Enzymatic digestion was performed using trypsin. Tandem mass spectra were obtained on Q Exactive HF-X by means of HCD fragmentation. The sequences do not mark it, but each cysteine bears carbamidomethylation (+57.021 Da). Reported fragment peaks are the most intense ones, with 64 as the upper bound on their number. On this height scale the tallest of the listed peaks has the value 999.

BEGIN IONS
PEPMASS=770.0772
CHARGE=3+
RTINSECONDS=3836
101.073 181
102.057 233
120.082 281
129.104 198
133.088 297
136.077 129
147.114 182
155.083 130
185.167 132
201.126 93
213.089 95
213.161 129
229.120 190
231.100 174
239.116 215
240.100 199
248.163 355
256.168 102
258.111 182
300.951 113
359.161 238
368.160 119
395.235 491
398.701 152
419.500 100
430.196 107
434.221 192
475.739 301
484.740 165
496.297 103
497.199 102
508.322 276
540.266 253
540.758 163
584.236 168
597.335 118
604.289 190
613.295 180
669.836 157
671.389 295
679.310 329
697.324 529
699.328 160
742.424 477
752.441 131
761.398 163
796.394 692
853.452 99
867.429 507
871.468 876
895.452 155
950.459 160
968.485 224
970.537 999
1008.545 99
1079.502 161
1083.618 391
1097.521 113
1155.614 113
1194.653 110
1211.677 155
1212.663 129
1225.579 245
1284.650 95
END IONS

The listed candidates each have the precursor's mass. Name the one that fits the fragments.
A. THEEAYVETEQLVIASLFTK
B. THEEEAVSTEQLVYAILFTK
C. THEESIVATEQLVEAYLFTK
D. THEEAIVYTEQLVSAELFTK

It's C: THEESIVATEQLVEAYLFTK.

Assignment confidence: 0.90
Peak labels: 147.114 [y1] | 248.163 [y2] | 395.235 [y3] | 508.322 [y4] | 671.389 [y5] | 742.424 [y6] | 871.468 [y7] | 970.537 [y8] | 1083.618 [y9] | 1211.677 [y10] | 239.116 [b2] | 368.160 [b3] | 497.199 [b4] | 584.236 [b5] | 697.324 [b6] | 796.394 [b7] | 398.701 [b7++] | 867.429 [b8] | 434.221 [b8++] | 968.485 [b9] | 484.740 [b9++] | 1097.521 [b10] | 1225.579 [b11] | 613.295 [b11++] | 669.836 [b12++] | 129.104 [y1-H2O] | 853.452 [y7-H2O] | 1194.653 [y10-NH3] | 597.335 [y10-H2O++] | 240.100 [b4-H2O++] | 679.310 [b6-H2O] | 950.459 [b9-H2O] | 475.739 [b9-H2O++] | 1079.502 [b10-H2O] | 540.266 [b10-H2O++] | 604.289 [b11-H2O++] | 185.167 [int. IV-CO] | 201.126 [int. SI] | 213.089 [int. TE-H2O] | 213.161 [int. IV] | 229.120 [int. VE] | 231.100 [int. TE] | 258.111 [int. EQ] | 359.161 [int. TEQ] | 430.196 [int. ATEQ] | 101.073 [Q immonium] | 102.057 [E immonium] | 120.082 [F immonium] | 136.077 [Y immonium]